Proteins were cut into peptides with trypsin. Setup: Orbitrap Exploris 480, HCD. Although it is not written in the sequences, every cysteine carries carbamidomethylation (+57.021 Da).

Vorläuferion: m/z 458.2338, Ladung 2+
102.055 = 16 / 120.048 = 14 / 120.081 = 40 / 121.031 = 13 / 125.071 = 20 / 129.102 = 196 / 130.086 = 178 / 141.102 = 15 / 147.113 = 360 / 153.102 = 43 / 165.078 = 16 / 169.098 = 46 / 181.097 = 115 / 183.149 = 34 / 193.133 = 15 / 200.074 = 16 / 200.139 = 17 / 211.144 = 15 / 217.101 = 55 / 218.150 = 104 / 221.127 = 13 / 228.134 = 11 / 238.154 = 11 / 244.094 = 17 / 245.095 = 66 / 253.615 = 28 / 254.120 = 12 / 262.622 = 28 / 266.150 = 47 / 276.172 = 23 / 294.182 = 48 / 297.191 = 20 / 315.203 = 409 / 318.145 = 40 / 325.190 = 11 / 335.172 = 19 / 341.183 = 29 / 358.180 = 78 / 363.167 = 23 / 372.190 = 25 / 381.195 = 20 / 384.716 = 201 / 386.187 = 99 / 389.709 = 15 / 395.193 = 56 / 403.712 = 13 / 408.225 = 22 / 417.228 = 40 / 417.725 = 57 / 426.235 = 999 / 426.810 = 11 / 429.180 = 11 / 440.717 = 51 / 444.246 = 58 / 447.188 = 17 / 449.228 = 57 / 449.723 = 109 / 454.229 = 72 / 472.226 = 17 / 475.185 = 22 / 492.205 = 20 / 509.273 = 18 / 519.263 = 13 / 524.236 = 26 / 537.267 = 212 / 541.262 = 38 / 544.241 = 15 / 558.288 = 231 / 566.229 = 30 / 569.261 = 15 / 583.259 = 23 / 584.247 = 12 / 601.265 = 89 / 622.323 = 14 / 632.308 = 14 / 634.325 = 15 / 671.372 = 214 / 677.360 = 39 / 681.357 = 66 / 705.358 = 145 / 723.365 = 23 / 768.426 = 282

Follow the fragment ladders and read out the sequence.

The precursor m/z of 458.2338 at charge 2+ translates to a neutral mass of 914.453 Da.

y series, C-terminal end first, starting from the mass of water plus a proton (19.018):
y1 147.113: +128.095 = K
y2 218.150: +71.037 = A
y3 315.203: +97.053 = P
y4 444.246: +129.043 = E
y5 558.288: +114.042 = N
y6 671.372: +113.084 = L/I
y7 768.426: +97.054 = P
MH+ minus the last y ion: 147.03 = M(+15.99)

The b series is read from the N-terminus and starts from a proton (1.007):
b2 245.095: +244.088 = a gap that could be D + E, or M(+15.99) + P
b3 358.180: +113.085 = L/I
b4 472.226: +114.046 = N
b5 601.265: +129.039 = E
The last b ion falls 296.18 short of MH+ minus water, which corresponds to a gap (residues unknown)

Calculated mass 914.453 Da; matched peptide M(+15.99)PINEPAK. Telling L from I takes more than these masses.

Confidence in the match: firm
Interpreted peaks: 102.055 immonium E | 120.048 a1 | 129.102 y1-H2O | 130.086 y1-NH3 | 141.102 int(PA-CO) | 147.113 y1 | 169.098 int(PA) | 181.097 b2-CH4SO | 183.149 int(PI-CO) | 200.139 y2-H2O | 211.144 int(PI) | 217.101 a2 | 218.150 y2 | 228.134 int(IN) | 244.094 int(NE) | 245.095 b2 | 294.182 b3-CH4SO | 297.191 y3-H2O | 315.203 y3 | 358.180 b3 | 384.716 y7^2 | 408.225 b4-CH4SO | 426.235 y4-H2O | 444.246 y4 | 449.228 prec-H2O^2 | 449.723 prec-NH3^2 | 454.229 int(PINE) | 472.226 b4 | 537.267 b5-CH4SO | 541.262 y5-NH3 | 558.288 y5 | 583.259 b5-H2O | 601.265 b5 | 622.323 int(PINEPA) | 671.372 y6 | 705.358 b7-CH4SO | 768.426 y7